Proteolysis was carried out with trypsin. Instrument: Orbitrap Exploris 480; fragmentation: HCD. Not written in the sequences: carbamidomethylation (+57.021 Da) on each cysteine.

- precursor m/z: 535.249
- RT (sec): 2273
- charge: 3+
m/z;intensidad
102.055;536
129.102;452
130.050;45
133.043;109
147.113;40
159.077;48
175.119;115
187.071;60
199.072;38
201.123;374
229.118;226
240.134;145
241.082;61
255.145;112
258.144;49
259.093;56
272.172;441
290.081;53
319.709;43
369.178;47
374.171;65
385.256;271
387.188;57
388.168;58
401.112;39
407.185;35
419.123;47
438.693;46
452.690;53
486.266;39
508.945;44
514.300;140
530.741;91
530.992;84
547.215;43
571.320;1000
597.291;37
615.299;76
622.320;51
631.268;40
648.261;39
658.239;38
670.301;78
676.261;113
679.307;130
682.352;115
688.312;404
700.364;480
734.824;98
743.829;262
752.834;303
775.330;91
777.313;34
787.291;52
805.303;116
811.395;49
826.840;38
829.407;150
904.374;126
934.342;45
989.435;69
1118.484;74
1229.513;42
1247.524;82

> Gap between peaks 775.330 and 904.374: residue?
The separation is 129.044, consistent with glutamate (E) at residue mass 129.043.

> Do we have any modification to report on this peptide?
No, none.

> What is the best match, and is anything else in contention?
VEKEECEEGEIPR
P(correct): 0.99

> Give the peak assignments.
m/z 102.06: immonium E
m/z 133.04: immonium C(cam)
m/z 159.08: int. EG-28
m/z 175.12: y1
m/z 187.07: int. EG
m/z 201.12: a2
m/z 229.12: b2
m/z 240.13: int. EK-18
m/z 241.08: int. EE-18
m/z 255.15: y2-17
m/z 258.14: int. EK
m/z 259.09: int. EE
m/z 272.17: y2
m/z 290.08: int. EC
m/z 369.18: int. EKE-18
m/z 385.26: y3
m/z 387.19: int. EKE
m/z 388.17: b6^2
m/z 401.11: int. EEC-18
m/z 419.12: int. EEC
m/z 452.69: b7^2
m/z 514.30: y4
m/z 547.22: int. KEEC
m/z 571.32: y5
m/z 597.29: b5-18
m/z 615.30: b5
m/z 679.31: y11-18^2
m/z 682.35: y6-18
m/z 688.31: y11^2
m/z 700.36: y6
m/z 743.83: y12-18^2
m/z 752.83: y12^2
m/z 775.33: b6
m/z 811.40: y7-18
m/z 829.41: y7
m/z 904.37: b7
m/z 989.44: y8
m/z 1118.48: y9
m/z 1229.51: y10-18
m/z 1247.52: y10

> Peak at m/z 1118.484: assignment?
m/z: 1118.484 | Ion: y9 | Description: the last 9 residues (ECEEGEIPR), charge 1+

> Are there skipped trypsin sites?
The number of missed sites is 1: after K3.

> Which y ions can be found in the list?
y1, y2, y3, y4, y5, y6, y7, y8, y9, y10, y11 and y12.

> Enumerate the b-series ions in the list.
b2, b5, b6 and b7.